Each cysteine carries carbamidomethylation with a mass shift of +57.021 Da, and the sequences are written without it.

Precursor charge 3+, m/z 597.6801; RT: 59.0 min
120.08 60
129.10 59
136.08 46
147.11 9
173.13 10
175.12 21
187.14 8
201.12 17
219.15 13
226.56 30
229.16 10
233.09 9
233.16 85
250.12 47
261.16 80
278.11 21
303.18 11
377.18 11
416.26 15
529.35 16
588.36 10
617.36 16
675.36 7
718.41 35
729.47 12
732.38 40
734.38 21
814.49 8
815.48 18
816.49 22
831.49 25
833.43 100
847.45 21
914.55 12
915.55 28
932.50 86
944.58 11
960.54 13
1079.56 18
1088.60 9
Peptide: IKESEFLIITGGKIDK (prob. 90%)
PTMs: none; Molecular formula: C82H139N19O25; Calculated mass: 1790.0190 Da; Bond coverage: 6 of 15; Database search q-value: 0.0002; Order taken from the database: I1-F6, G11-D15
What each peak is:
147.11	y1+
617.36	y6+
718.41	y7+
831.49	y8+
944.58	y9+
734.38	b6+
847.45	b7+
960.54	b8+
129.10	y1-H2O+
120.08	F immonium
Apparently also in the isolation window: IFVTGCLVQR [z=2] - y1+ 175.12, b2+ 261.16, y2+ 303.18, y5+ 675.36, y6+ 732.38, y7+ 833.43, y8+ 932.50, y9+ 1079.56

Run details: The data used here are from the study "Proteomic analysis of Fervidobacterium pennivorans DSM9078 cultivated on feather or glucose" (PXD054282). The biological material was derived from Fervidobacterium pennivorans DSM 9078. Sample conditions: strain: DSM 9078; genome: CP003260. Digestion of the proteins employed trypsin. Source instrument: Orbitrap Exploris 480.